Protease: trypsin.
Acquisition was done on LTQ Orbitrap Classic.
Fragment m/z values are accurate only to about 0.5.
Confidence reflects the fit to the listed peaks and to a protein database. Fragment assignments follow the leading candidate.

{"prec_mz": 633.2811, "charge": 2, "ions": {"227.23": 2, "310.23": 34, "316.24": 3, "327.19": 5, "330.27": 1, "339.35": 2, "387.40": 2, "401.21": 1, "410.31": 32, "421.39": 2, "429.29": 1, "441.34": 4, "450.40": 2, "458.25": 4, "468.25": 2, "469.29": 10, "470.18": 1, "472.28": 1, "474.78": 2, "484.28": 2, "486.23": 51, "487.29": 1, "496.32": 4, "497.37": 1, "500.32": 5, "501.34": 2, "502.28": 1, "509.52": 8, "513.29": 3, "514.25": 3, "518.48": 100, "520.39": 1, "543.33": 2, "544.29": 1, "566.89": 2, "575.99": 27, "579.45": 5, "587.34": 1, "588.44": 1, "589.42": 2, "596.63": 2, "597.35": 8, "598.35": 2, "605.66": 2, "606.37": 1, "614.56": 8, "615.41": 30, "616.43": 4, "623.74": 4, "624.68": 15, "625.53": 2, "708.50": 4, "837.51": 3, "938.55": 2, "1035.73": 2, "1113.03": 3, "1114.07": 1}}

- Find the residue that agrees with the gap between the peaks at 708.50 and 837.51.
  The gap equals 129.01 and corresponds to glutamate (E), which has a residue mass of 129.04.

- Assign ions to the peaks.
  450.40: y3, 579.45: y4, 708.50: y5, 837.51: y6, 518.48: y8++, 575.99: y9++, 410.31: y6-H2O++, 566.89: y9-H2O++, 310.23: b3-H2O, 624.68: parent-H2O++

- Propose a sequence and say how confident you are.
  DDPTEEEFKR (prob. 0.90)

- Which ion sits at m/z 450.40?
  m/z 450.40 corresponds to y3, i.e. the last 3 residues (FKR), charge 1+.